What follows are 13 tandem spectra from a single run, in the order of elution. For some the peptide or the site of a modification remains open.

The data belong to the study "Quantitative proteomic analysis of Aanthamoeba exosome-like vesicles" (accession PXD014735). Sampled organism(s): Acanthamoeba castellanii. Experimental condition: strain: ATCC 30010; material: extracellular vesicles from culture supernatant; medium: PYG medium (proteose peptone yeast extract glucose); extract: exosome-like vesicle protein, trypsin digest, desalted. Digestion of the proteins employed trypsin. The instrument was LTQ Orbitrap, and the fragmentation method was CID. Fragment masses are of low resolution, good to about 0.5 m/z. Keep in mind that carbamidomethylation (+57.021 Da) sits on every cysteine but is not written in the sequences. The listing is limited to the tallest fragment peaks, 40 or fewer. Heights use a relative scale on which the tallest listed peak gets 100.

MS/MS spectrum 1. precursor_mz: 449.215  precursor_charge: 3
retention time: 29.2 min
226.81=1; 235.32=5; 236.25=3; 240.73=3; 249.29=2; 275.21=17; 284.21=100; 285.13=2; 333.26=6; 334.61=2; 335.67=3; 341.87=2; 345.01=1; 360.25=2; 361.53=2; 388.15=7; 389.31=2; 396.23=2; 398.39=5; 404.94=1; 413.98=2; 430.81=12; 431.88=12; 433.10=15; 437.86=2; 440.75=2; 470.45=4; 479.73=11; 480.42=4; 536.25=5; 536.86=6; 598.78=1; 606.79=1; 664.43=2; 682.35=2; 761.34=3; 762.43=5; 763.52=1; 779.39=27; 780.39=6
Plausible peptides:
  CNIYLDPHSAR [0.99]
Assigned peaks: 284.21 -> y5^2+ | 779.39 -> b6 | 275.21 -> b2 | 479.73 -> y8^2+ | 388.15 -> b3 | 333.26 -> y3 | 780.39 -> b6 iso1 | 536.25 -> y9^2+ | 762.43 -> b6-NH3 | 398.39 -> y7^2+ | 470.45 -> y4 | 761.34 -> b6-H2O | 341.87 -> y6^2+ | 389.31 -> b3 iso1 | 763.52 -> b6-NH3 iso1

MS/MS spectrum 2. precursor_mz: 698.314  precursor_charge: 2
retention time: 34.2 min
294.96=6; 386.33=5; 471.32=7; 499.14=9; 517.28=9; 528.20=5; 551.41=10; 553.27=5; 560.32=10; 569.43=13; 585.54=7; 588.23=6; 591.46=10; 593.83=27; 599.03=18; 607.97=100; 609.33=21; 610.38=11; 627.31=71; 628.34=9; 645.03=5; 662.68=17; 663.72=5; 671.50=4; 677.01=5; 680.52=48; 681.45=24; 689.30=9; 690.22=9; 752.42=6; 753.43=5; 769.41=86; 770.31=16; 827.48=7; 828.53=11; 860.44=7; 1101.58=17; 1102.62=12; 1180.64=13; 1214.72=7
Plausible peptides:
  GSAPNTVAECNIY [0.99]
Assigned peaks: 769.41 -> y6 | 627.31 -> b7 | 680.52 -> b8-H2O | 609.33 -> b7-H2O | 1101.58 -> b11 | 770.31 -> y6 iso1 | 1180.64 -> y10 | 569.43 -> y4 | 1102.62 -> b11 iso1 | 551.41 -> y4-H2O | 689.30 -> precursor-H2O^2+ | 628.34 -> b7 iso1 | 827.48 -> b9 | 1214.72 -> b12 | 752.42 -> y6-NH3 | 528.20 -> b6

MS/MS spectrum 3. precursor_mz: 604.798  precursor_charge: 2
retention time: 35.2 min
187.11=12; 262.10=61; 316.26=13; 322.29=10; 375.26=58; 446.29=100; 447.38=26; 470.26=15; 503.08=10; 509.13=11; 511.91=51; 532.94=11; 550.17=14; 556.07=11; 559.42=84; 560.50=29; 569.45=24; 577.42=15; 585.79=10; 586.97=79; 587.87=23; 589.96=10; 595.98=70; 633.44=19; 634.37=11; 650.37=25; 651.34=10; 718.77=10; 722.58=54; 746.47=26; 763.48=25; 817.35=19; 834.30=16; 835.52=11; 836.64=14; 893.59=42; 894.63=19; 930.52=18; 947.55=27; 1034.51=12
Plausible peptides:
  ADEGNYLALSR [0.99]
Assigned peaks: 446.29 -> y4 | 559.42 -> y5 | 595.98 -> precursor-H2O^2+ | 262.10 -> y2 | 375.26 -> y3 | 722.58 -> y6 | 511.91 -> y9^2+ | 893.59 -> y8 | 560.50 -> y5 iso1 | 947.55 -> b9 | 447.38 -> y4 iso1 | 746.47 -> b7-NH3 | 650.37 -> b6 | 763.48 -> b7 | 569.45 -> y10^2+ | 817.35 -> b8-NH3 | 633.44 -> b6-NH3 | 894.63 -> y8 iso1 | 930.52 -> b9-NH3 | 834.30 -> b8 | 470.26 -> b5-NH3 | 836.64 -> y7 | 316.26 -> b3 | 187.11 -> b2 | 1034.51 -> b10 | 651.34 -> b6 iso1

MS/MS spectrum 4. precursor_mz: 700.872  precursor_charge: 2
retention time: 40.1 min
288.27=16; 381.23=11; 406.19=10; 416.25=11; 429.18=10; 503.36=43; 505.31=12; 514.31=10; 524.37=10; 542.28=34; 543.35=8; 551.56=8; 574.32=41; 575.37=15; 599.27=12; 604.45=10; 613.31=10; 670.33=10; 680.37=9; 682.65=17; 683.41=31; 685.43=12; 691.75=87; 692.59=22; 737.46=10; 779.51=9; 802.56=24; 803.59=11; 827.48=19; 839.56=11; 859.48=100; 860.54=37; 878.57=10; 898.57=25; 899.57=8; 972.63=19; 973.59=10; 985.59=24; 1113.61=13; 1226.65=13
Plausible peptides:
  LADELGVEASQIR [0.99]
Assigned peaks: 859.48 -> y8 | 691.75 -> precursor-H2O^2+ | 503.36 -> y4 | 574.32 -> y5 | 860.54 -> y8 iso1 | 542.28 -> b5 | 898.57 -> b9 | 802.56 -> y7 | 985.59 -> b10 | 972.63 -> y9 | 827.48 -> b8 | 288.27 -> y2 | 575.37 -> y5 iso1 | 1113.61 -> b11 | 1226.65 -> b12 | 685.43 -> y6-H2O | 599.27 -> b6 | 416.25 -> y3 | 803.59 -> y7 iso1 | 429.18 -> b4 | 524.37 -> b5-H2O | 973.59 -> y9 iso1 | 514.31 -> a5 | 680.37 -> b7-H2O | 543.35 -> b5 iso1 | 899.57 -> b9 iso1 | 551.56 -> y10^2+

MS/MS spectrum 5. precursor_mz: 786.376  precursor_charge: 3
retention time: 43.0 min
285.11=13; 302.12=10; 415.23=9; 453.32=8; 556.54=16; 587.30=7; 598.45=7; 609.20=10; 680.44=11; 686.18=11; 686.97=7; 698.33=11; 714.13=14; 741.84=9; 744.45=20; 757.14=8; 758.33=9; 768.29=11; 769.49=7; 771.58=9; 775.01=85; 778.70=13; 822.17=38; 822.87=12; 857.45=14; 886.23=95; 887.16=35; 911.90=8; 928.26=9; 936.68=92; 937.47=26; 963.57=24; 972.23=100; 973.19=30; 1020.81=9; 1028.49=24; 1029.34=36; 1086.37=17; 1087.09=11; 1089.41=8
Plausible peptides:
  WDIATGASETLTGN(deam)GHSNQIQR [0.55]
  WDIATGASETLTGNGHSN(deam)QIQR [0.15]
  WDIATGASETLTGNGHSNQIQ(deam)R [0.10]
Localization is not certain.
Assigned peaks (first sequence): 972.23 -> y19^2+ | 886.23 -> y17^2+ | 936.68 -> y18^2+ | 822.17 -> y15^2+ | 1086.37 -> y21^2+ | 556.54 -> y10^2+ | 857.45 -> y16^2+ | 714.13 -> y13^2+ | 778.70 -> y14^2+ | 686.18 -> y20^3+ | 302.12 -> b2 | 415.23 -> b3 | 587.30 -> b5

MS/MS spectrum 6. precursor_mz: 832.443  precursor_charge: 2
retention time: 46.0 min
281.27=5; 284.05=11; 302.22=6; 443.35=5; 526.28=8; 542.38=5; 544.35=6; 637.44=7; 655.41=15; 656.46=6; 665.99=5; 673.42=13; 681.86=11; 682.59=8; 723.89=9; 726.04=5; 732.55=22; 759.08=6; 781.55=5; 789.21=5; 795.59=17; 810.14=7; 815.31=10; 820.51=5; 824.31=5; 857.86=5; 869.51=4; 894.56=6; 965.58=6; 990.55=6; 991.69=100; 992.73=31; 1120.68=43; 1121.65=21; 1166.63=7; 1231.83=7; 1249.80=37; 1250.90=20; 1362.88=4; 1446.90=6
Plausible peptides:
  SLTIEEPVSVEYVAK [0.99]
Assigned peaks: 991.69 -> y9 | 1120.68 -> y10 | 1249.80 -> y11 | 992.73 -> y9 iso1 | 732.55 -> y13^2+ | 1121.65 -> y10 iso1 | 1250.90 -> y11 iso1 | 795.59 -> y7 | 655.41 -> b6-H2O | 673.42 -> b6 | 681.86 -> y12^2+ | 526.28 -> b5-H2O | 1231.83 -> y11-H2O | 1166.63 -> b11-H2O | 656.46 -> b6-H2O iso1 | 302.22 -> b3 | 544.35 -> b5 | 894.56 -> y8 | 789.21 -> y14^2+ | 1362.88 -> y12 | 869.51 -> b8

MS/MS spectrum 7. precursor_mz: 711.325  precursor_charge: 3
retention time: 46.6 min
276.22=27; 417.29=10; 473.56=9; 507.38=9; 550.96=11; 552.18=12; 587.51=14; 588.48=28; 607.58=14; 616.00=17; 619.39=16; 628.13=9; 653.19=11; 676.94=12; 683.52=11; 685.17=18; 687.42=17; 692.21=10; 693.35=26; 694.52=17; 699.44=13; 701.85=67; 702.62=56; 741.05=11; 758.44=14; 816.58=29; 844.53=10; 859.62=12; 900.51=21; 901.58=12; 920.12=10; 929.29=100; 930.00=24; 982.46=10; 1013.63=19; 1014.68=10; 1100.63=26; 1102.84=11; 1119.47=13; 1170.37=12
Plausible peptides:
  AECAVGVAAAISSCGGPANIPC [0.90]
Assigned peaks: 929.29 -> b20^2+ | 588.48 -> b6 | 276.22 -> y2 | 1100.63 -> b12 | 900.51 -> b10 | 1013.63 -> b11 | 687.42 -> b7 | 758.44 -> b8 | 1119.47 -> y11 | 901.58 -> b10 iso1 | 550.96 -> b12^2+ | 920.12 -> b20-H2O^2+ | 1014.68 -> b11 iso1 | 507.38 -> b11^2+

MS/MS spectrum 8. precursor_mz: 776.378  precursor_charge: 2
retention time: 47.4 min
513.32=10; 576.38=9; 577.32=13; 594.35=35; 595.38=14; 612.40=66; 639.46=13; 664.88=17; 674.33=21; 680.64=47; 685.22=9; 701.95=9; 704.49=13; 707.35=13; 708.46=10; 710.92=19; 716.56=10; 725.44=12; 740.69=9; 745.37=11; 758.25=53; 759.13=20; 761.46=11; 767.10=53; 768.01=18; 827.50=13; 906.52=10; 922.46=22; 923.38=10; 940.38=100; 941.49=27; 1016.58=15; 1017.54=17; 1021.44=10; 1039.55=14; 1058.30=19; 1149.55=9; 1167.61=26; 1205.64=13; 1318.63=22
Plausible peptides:
  SSPIQVSQCAFLNT [0.99]
Assigned peaks: 940.38 -> y8 | 612.40 -> b6 | 767.10 -> precursor-H2O^2+ | 594.35 -> b6-H2O | 941.49 -> y8 iso1 | 1167.61 -> y10 | 1318.63 -> b12 | 922.46 -> y8-H2O | 1039.55 -> y9 | 827.50 -> b8 | 1205.64 -> b11 | 707.35 -> y6-H2O | 725.44 -> y6 | 923.38 -> y8-H2O iso1 | 513.32 -> b5 | 1149.55 -> y10-H2O

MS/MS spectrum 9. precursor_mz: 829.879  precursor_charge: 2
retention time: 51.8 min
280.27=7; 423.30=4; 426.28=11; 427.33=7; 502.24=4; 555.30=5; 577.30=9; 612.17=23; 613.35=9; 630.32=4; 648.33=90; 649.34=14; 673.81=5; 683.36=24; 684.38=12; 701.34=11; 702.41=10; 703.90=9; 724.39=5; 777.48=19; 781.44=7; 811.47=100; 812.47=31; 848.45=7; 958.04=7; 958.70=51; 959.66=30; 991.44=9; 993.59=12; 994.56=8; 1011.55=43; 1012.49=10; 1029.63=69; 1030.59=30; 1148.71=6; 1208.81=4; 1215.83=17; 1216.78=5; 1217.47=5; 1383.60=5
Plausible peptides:
  EGEQWAFYPGAFEK [0.99]
Assigned peaks: 811.47 -> y7 | 648.33 -> y6 | 1029.63 -> y9 | 958.70 -> y8 | 1011.55 -> b8 | 812.47 -> y7 iso1 | 959.66 -> y8 iso1 | 1030.59 -> y9 iso1 | 683.36 -> b6-H2O | 612.17 -> b5-H2O | 1215.83 -> y10 | 649.34 -> y6 iso1 | 993.59 -> b8-H2O | 426.28 -> b4-H2O | 701.34 -> b6 | 1012.49 -> b8 iso1 | 848.45 -> b7 | 1148.71 -> b10-NH3 | 1216.78 -> y10 iso1 | 1383.60 -> b12 | 423.30 -> y3 | 630.32 -> b5

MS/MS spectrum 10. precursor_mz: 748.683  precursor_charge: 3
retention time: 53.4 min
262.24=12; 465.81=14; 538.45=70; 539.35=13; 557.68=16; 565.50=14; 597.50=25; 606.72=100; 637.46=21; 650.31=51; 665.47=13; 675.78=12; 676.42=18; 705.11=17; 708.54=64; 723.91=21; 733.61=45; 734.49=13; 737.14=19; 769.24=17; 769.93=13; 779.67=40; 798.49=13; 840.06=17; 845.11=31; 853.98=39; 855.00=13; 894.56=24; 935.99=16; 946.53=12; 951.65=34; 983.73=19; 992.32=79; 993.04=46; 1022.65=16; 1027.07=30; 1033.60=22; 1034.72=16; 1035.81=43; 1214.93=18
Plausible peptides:
  NFGLHDFDSPYGDAGLYLSR [0.99]
Assigned peaks: 606.72 -> y11^2+ | 992.32 -> y18^2+ or b18^2+ | 538.45 -> y4 | 708.54 -> y6 | 650.31 -> y12^2+ | 733.61 -> b13^2+ | 1035.81 -> b19^2+ | 779.67 -> y7 | 853.98 -> b16^2+ | 951.65 -> y9 | 845.11 -> b16-H2O^2+ | 597.50 -> y11-H2O^2+ | 894.56 -> y8 | 1033.60 -> b9 | 769.24 -> b14^2+ | 1034.72 -> b9 iso1 | 539.35 -> y4 iso1 | 946.53 -> b8 | 675.78 -> b12^2+ | 262.24 -> y2 or b2

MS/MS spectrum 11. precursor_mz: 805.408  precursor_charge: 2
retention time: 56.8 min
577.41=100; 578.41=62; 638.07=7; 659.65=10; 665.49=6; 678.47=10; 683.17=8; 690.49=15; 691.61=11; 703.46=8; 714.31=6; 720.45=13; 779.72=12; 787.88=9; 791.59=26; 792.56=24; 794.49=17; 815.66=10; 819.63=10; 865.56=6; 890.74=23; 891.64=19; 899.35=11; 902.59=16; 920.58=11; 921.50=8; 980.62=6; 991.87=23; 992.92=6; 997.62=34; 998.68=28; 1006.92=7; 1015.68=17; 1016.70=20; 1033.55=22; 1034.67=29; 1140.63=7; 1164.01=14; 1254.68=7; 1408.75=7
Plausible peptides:
  DQLDFTVTIPFEGK [0.90]
Assigned peaks: 577.41 -> y5 | 791.59 -> y7 | 890.74 -> y8 | 1033.55 -> b9 | 1016.70 -> b9-NH3 | 1015.68 -> b9-H2O | 902.59 -> b8-H2O | 690.49 -> y6 | 720.45 -> b6 | 920.58 -> b8 | 819.63 -> b7 | 921.50 -> b8 iso1 | 703.46 -> b6-NH3

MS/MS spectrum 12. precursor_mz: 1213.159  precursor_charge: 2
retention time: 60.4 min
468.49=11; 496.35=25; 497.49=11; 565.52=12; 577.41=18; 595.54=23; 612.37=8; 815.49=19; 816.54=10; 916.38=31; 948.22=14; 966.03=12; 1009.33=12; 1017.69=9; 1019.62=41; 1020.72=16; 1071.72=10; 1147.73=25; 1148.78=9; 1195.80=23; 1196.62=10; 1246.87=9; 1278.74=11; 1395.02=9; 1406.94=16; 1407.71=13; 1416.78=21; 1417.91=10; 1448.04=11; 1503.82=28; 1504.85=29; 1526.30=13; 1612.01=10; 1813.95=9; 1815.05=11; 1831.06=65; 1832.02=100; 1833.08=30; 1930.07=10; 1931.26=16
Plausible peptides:
  SPVLVVPTESGLVQGFVQNDLAR [0.90]
Assigned peaks: 1831.06 -> y17 | 1019.62 -> y9 | 916.38 -> y17^2+ | 1504.85 -> y14 iso1 | 1503.82 -> y14 | 496.35 -> b5 | 1147.73 -> y10 | 595.54 -> b6 | 1416.78 -> y13 | 815.49 -> y7 | 577.41 -> b6-H2O | 1406.94 -> b14 | 1020.72 -> y9 iso1 | 1815.05 -> y17-NH3 iso1 | 497.49 -> b5 iso1 | 468.49 -> a5 | 1278.74 -> b13 | 1930.07 -> y18 | 816.54 -> y7 iso1 | 1071.72 -> y20^2+ | 1417.91 -> y13 iso1 | 1246.87 -> y11 | 1148.78 -> y10 iso1 | 1813.95 -> y17-NH3

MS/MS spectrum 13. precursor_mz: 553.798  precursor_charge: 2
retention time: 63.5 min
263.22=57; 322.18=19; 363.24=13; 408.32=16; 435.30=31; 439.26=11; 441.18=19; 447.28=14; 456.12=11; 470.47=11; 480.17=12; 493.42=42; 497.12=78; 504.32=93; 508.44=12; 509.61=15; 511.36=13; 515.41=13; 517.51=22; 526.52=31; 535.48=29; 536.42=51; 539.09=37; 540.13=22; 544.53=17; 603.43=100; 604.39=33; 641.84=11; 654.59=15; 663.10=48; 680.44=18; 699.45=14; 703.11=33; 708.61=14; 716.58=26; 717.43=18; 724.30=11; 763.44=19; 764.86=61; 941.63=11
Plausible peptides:
  GDFALVLQPF [0.95]
Assigned peaks: 603.43 -> y5 | 504.32 -> y4 or b5 | 263.22 -> y2 | 604.39 -> y5 iso1 | 716.58 -> y6 | 363.24 -> a4 | 941.63 -> b9